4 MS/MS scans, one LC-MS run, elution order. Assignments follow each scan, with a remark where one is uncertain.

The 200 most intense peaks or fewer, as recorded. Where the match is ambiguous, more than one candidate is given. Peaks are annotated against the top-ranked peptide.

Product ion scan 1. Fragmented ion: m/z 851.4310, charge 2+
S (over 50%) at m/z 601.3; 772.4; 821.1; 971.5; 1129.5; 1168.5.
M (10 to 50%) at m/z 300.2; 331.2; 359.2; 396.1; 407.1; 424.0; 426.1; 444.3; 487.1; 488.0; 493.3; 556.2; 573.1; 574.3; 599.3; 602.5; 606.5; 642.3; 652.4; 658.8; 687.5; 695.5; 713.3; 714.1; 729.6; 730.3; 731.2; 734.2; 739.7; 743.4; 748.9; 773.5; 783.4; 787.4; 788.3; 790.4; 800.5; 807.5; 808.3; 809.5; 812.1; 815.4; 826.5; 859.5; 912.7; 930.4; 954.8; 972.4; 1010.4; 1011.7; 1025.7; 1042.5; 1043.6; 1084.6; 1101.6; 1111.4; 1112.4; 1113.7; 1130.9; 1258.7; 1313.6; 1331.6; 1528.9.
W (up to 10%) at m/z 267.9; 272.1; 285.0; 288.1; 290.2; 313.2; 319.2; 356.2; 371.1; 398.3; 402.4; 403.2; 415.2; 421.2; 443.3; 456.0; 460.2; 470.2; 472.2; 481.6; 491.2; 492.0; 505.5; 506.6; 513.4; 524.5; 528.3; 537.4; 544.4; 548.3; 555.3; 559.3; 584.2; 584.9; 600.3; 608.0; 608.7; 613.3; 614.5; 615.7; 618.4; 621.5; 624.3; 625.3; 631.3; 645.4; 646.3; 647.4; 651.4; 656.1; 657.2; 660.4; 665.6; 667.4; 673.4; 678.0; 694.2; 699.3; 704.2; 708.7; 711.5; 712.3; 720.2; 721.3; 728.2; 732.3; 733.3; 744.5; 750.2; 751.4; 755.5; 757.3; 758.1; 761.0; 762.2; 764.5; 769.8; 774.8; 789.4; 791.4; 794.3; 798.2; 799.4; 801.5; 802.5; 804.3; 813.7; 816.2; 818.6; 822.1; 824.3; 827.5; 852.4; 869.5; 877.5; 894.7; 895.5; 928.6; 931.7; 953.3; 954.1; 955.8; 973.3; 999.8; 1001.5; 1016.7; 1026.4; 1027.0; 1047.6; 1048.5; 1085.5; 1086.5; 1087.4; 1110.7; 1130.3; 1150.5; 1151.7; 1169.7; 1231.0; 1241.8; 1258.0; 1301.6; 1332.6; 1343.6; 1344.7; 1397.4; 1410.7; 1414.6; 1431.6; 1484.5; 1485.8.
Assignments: 288.1 [y2]; 313.2 [b4-H2O]; 331.2 [b4]; 359.2 [y3]; 426.1 [b5-H2O]; 444.3 [b5]; 487.1 [y4]; 555.3 [b6-H2O]; 573.1 [b6]; 601.3 [y5]; 602.5 [y5+i]; 642.3 [b7-H2O]; 713.3 [b8-H2O]; 772.4 [y6]; 773.5 [y6+i]; 808.3 [y15^2]; 826.5 [y7-NH3]; 827.5 [y7-NH3+i]; 859.5 [b9]; 930.4 [b10]; 971.5 [y8]; 972.4 [y8+i]; 1042.5 [y9]; 1101.6 [b11]; 1129.5 [y10]; 1130.3 [y10+i]; 1258.7 [y11]; 1343.6 [b13]; 1344.7 [b13+i]; 1414.6 [b14]
Peptide: SGGELESAQAK[+43.0058]NQALR (good, 90%)

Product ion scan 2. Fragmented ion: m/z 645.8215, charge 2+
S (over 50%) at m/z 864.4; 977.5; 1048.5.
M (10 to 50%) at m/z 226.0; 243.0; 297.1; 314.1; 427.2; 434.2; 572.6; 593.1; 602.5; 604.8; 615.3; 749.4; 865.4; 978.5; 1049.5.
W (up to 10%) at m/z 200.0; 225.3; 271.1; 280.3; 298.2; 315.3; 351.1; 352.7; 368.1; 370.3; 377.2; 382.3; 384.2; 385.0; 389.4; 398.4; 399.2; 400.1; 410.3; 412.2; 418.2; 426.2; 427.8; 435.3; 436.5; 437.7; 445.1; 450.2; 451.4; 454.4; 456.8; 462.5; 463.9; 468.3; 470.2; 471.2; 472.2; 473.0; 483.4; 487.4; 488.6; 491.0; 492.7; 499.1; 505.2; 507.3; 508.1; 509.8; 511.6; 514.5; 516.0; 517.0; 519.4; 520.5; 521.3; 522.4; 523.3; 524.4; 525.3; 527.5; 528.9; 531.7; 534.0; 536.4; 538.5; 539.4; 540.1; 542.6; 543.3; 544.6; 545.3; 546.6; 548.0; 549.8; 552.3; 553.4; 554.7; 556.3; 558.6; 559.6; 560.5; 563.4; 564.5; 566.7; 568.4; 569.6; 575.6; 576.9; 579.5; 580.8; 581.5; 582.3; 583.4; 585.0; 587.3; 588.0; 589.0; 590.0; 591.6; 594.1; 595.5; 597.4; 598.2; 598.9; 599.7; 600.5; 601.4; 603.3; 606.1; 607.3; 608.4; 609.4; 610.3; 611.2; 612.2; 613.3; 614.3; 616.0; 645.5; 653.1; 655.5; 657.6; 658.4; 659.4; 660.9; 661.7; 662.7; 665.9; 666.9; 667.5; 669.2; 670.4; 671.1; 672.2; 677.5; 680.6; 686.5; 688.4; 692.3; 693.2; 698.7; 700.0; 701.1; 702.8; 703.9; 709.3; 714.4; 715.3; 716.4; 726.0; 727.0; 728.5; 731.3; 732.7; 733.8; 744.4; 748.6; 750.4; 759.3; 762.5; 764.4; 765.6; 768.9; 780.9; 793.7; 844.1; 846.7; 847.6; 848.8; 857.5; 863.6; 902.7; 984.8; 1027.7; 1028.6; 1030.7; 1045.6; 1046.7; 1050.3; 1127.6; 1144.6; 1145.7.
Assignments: 226.0 [b2-NH3]; 243.0 [b2]; 297.1 [b3-NH3]; 314.1 [b3]; 377.2 [y3]; 410.3 [b4-NH3]; 427.2 [b4]; 434.2 [y4]; 435.3 [y4+i]; 545.3 [y5-H2O]; 563.4 [y5]; 564.5 [y5+i]; 610.3 [y11^2]; 728.5 [b7]; 749.4 [y7]; 750.4 [y7+i]; 857.5 [b8]; 864.4 [y8]; 865.4 [y8+i]; 977.5 [y9]; 978.5 [y9+i]; 1048.5 [y10]; 1049.5 [y10+i]; 1144.6 [b11]
Peptide: AK[+43.0058]AIDDAEGMVK (good, 85%)

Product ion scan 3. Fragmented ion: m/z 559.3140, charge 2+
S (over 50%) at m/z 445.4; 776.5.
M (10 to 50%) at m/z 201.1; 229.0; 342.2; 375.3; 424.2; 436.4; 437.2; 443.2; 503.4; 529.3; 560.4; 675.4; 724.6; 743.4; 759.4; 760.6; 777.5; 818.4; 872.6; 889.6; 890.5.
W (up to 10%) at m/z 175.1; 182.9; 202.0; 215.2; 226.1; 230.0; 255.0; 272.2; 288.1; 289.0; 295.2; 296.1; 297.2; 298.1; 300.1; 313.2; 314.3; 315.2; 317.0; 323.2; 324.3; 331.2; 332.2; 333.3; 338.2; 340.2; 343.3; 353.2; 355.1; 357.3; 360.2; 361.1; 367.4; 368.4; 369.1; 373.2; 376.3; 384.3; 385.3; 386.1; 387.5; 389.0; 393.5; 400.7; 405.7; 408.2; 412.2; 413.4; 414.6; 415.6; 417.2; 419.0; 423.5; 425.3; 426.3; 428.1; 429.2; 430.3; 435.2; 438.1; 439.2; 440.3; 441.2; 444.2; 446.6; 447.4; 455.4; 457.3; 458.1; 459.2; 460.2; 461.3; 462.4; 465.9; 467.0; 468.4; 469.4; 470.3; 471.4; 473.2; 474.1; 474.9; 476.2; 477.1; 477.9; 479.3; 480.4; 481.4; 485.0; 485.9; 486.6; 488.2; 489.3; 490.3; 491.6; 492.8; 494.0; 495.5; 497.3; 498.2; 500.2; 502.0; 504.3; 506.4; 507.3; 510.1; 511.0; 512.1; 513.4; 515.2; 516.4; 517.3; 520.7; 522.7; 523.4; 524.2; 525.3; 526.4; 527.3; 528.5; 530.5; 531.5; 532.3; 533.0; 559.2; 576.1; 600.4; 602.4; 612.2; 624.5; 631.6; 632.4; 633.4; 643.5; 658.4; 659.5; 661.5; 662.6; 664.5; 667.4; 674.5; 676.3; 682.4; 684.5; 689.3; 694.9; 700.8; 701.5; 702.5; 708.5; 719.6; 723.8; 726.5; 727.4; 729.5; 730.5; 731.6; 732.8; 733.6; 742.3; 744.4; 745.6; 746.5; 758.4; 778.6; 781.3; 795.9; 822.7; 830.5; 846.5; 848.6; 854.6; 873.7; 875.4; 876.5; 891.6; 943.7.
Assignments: 175.1 [y1]; 201.1 [a2]; 229.0 [b2]; 288.1 [y2]; 342.2 [b3]; 375.3 [y3]; 376.3 [y3+i]; 436.4 [y7-H2O^2]; 443.2 [b4]; 445.4 [y7^2]; 529.3 [y4-NH3]; 675.4 [y5]; 676.3 [y5+i]; 743.4 [b6]; 744.4 [b6+i]; 759.4 [y6-NH3]; 776.5 [y6]; 777.5 [y6+i]; 830.5 [b7]; 889.6 [y7]; 890.5 [y7+i]
Peptide: DIITEK[+43.0058]SLR (tentative, 60%)

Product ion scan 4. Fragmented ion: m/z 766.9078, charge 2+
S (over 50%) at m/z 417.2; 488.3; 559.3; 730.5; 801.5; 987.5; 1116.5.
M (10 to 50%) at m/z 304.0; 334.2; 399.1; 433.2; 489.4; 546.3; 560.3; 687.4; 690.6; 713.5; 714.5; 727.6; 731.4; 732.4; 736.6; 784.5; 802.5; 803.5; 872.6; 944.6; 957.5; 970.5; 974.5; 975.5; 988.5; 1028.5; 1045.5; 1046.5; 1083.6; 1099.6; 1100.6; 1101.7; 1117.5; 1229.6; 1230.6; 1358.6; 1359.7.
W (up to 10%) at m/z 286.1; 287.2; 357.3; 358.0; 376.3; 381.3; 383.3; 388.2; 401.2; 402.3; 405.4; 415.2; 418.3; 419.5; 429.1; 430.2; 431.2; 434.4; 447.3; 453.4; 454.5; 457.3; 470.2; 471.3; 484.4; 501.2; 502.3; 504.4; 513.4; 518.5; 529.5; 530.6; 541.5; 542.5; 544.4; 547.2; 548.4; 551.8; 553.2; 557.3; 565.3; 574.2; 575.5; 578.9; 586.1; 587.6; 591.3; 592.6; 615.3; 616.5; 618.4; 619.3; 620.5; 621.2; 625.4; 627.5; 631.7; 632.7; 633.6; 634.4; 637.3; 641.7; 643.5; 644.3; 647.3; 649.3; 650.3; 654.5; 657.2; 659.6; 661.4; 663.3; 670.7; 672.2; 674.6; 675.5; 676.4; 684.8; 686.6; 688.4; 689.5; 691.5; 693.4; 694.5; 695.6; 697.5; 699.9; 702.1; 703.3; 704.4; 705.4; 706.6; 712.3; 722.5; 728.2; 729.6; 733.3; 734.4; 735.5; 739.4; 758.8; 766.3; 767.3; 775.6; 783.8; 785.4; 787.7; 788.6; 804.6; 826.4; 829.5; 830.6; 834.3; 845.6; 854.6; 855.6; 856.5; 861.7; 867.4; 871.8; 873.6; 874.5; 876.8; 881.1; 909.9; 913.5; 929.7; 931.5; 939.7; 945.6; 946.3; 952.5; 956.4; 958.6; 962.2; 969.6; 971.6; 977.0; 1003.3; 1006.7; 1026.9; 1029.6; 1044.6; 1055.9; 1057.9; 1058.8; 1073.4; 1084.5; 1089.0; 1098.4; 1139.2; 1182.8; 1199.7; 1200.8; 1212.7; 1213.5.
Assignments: 304.0 [y2]; 334.2 [b3]; 415.2 [b4-H2O]; 417.2 [y3]; 418.3 [y3+i]; 433.2 [b4]; 434.4 [b4+i]; 488.3 [y4]; 489.4 [y4+i]; 546.3 [b5]; 547.2 [b5+i]; 559.3 [y5]; 560.3 [y5+i]; 615.3 [b12^2]; 643.5 [b6-H2O]; 713.5 [y6-NH3]; 730.5 [y6]; 731.4 [y6+i]; 732.4 [b7]; 733.3 [b7+i]; 784.5 [y7-NH3]; 785.4 [y7-NH3+i]; 801.5 [y7]; 802.5 [y7+i]; 803.5 [b8]; 804.6 [b8+i]; 872.6 [y8]; 873.6 [y8+i]; 957.5 [b9-NH3]; 958.6 [b9-NH3+i]; 970.5 [y9-NH3]; 971.6 [y9-NH3+i]; 974.5 [b9]; 975.5 [b9+i]; 987.5 [y9]; 988.5 [y9+i]; 1028.5 [b10-NH3]; 1029.6 [b10-NH3+i]; 1045.5 [b10]; 1046.5 [b10+i]; 1083.6 [y10-NH3]; 1084.5 [y10-NH3+i]; 1099.6 [b11-NH3]; 1100.6 [y10]; 1101.7 [y10+i]; 1116.5 [b11]; 1117.5 [b11+i]; 1199.7 [y11]; 1200.8 [y11+i]; 1212.7 [b12-NH3]; 1213.5 [b12-NH3+i]; 1229.6 [b12]; 1230.6 [b12+i]; 1358.6 [b13]; 1359.7 [b13+i]
Peptide: GFEVIDAAK[+43.0058]AALER (good, 90%)

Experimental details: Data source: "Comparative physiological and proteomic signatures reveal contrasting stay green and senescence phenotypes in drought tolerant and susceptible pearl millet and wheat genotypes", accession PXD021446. The study's record names Triticum aestivum and [Pennisetum] glaucum subsp. monodii. The sample: extract: total protein, SDS-PAGE pre-fractionated, in-gel tryptic digest. Protease: trypsin. Instrument used: LTQ Orbitrap Elite. Fragmentation used: CID. Low-resolution MS/MS; allow 0.5 m/z on fragment masses.